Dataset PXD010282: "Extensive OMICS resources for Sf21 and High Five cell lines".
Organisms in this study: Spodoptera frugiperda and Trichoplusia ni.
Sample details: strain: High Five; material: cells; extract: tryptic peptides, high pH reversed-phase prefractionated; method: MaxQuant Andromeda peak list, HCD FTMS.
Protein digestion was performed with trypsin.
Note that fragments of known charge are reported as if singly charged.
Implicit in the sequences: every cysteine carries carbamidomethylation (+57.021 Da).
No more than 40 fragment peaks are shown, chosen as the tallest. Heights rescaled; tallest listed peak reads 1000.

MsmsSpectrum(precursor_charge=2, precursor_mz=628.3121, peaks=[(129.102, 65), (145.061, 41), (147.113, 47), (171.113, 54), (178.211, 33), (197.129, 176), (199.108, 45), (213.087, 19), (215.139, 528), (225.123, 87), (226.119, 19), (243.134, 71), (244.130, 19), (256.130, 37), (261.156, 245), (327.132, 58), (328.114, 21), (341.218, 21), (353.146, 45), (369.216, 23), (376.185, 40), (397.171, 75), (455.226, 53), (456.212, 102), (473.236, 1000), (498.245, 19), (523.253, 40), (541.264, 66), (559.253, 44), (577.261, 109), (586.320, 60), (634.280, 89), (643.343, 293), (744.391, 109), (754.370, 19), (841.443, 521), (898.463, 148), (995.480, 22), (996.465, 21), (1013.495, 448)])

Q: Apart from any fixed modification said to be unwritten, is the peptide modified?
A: Yes. What should be reported: deamidation on N3.

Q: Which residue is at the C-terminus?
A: The residue is lysine (K).

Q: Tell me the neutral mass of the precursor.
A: First m/z − 1.00728, then × 2: 1254.610 Da.

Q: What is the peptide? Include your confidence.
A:
#1 ELN[Deamidated]GPTGLPDNK, almost certain, 99%

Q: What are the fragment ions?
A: 129.102 -> y1-H2O, 147.113 -> y1, 171.113 -> internal GL, 199.108 -> internal PT, 213.087 -> internal PD, 215.139 -> a2, 225.123 -> b2-H2O, 243.134 -> b2, 244.130 -> y2-NH3, 256.130 -> internal GPT, 261.156 -> y2, 327.132 -> internal PDN, 369.216 -> internal PTGL, 376.185 -> y3, 397.171 -> b4-H2O, 455.226 -> y4-H2O, 456.212 -> y4-NH3, 473.236 -> y4, 498.245 -> y10-H2O²⁺, 586.320 -> y5, 643.343 -> y6, 744.391 -> y7, 841.443 -> y8, 898.463 -> y9, 995.480 -> b10, 996.465 -> y10-NH3, 1013.495 -> y10

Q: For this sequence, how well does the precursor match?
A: The error is +0.4 ppm, given a calculated m/z of 628.3119.

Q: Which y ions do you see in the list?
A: y1, y2, y3, y4, y5, y6, y7, y8, y9 and y10.

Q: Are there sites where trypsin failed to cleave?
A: No.